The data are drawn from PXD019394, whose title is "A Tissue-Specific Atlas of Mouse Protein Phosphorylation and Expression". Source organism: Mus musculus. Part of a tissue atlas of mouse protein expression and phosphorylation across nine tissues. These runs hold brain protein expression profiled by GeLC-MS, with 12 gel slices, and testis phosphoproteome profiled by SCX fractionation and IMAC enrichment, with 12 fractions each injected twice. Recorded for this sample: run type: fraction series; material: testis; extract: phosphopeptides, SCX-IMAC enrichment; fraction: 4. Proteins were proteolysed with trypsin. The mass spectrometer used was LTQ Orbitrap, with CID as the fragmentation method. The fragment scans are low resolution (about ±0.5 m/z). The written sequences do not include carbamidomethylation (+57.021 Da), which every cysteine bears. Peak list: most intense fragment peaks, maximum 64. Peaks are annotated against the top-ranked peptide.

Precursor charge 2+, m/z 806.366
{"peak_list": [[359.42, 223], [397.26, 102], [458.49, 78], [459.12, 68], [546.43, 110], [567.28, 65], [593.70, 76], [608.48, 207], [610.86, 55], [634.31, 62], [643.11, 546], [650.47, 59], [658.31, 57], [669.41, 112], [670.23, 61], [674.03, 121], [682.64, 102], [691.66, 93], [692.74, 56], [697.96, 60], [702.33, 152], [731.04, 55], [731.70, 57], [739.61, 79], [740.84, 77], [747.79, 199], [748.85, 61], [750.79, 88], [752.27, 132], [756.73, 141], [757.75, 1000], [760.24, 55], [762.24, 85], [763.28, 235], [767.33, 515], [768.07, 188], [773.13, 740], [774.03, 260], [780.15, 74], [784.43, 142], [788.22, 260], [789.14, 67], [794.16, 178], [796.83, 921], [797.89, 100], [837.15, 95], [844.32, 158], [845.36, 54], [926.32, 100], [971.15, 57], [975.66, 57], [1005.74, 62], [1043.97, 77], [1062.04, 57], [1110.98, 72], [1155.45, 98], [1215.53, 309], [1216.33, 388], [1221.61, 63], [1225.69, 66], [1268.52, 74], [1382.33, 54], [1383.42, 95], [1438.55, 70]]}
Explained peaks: 359.42 = y3, 397.26 = b3, 458.49 = y4, 608.48 = b6 or y12++, 643.11 = y13-H3PO4++, 739.61 = y7-H2O, 757.75 = parent-H3PO4++, 1155.45 = b12-H3PO4, 1215.53 = y12, 1225.69 = a12
What it could be:
* TQS(ph)PGGCSVEAVLAR: 98%
Modifications: phosphorylation on S3
Monoisotopic mass: 1610.7124 Da
Backbone bonds with an ion: 3 of 14
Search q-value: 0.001
Species: Mus musculus
Precursor neutral mass: 1610.717 Da